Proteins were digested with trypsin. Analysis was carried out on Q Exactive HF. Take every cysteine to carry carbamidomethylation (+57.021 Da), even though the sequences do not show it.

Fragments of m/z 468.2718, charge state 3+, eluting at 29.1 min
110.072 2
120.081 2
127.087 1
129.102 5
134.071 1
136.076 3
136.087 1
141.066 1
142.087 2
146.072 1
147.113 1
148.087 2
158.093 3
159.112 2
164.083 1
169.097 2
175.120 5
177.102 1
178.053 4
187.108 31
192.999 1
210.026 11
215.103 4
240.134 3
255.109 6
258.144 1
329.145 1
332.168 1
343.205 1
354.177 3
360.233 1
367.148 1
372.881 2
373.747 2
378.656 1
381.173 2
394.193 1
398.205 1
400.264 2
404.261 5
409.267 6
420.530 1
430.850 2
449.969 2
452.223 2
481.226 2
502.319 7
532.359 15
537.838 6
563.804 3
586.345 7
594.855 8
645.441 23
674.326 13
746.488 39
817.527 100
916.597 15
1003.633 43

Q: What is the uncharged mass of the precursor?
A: From (m/z − 1.00728) × 3 we get 1401.794 Da.

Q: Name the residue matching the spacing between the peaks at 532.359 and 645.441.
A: The difference is 113.082, which corresponds to leucine or isoleucine (L/I), residue mass 113.084.

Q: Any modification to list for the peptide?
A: No, nothing to report.

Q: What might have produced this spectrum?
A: DVNASVATIKTKR, probability 0.99

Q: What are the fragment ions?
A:
mz,ion
175.120,y1
404.261,y3
532.359,y4
645.441,y5
746.488,y6
373.747,y6^2
817.527,y7
409.267,y7^2
916.597,y8
1003.633,y9
502.319,y9^2
537.838,y10^2
594.855,y11^2
215.103,b2
329.145,b3
158.093,y1-17
400.264,y7-18^2
586.345,y11-17^2
187.108,a2
240.134,int. ASV-18
258.144,int. ASV

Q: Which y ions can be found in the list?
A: y1, y3, y4, y5, y6, y7, y8, y9, y10 and y11.

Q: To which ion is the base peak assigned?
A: m/z 817.527, ion y7, the last 7 residues (ATIKTKR), charge 1+.